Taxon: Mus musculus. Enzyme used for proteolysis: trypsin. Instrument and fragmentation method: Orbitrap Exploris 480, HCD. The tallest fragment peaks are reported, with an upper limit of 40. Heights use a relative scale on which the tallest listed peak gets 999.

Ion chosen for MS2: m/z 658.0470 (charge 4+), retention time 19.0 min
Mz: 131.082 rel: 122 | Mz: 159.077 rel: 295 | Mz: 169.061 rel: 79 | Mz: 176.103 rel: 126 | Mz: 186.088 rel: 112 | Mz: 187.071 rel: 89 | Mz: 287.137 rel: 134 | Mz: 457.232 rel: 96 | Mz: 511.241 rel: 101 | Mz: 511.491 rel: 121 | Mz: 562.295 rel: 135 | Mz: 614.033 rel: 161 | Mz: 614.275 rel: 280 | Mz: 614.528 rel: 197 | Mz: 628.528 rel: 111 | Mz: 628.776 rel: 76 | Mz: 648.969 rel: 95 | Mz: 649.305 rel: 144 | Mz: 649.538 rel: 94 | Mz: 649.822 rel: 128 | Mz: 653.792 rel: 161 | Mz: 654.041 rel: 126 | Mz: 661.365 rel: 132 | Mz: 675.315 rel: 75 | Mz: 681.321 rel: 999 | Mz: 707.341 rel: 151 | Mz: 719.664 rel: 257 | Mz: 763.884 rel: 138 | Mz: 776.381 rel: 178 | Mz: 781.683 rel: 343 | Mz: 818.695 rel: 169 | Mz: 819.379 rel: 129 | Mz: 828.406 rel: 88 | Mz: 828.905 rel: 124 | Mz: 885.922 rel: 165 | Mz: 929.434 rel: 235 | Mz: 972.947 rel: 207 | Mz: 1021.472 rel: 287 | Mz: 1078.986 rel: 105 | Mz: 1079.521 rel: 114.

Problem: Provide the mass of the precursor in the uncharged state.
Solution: Mass (neutral) 2628.159 Da, computed as (m/z − 1.00728) × 4.

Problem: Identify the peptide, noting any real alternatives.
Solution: TGQGEDPSSDELDKEQHDVTNATR
Reliability: almost certain
Lower-ranked matches: none

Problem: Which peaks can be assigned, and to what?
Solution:
562.295,y5
661.365,y6
776.381,y7
457.232,y8++
649.822,y11++
707.341,y12++
763.884,y13++
828.406,y14++
885.922,y15++
929.434,y16++
972.947,y17++
648.969,y17+++
1021.472,y18++
681.321,y18+++
1078.986,y19++
719.664,y19+++
781.683,y21+++
159.077,b2
287.137,b3
131.082,a2
653.792,prec-NH3++++
169.061,int. GE-H2O
186.088,int. GQ
187.071,int. GE
649.305,y17+++ isotope
654.041,prec-NH3++++ isotope
828.905,y14++ isotope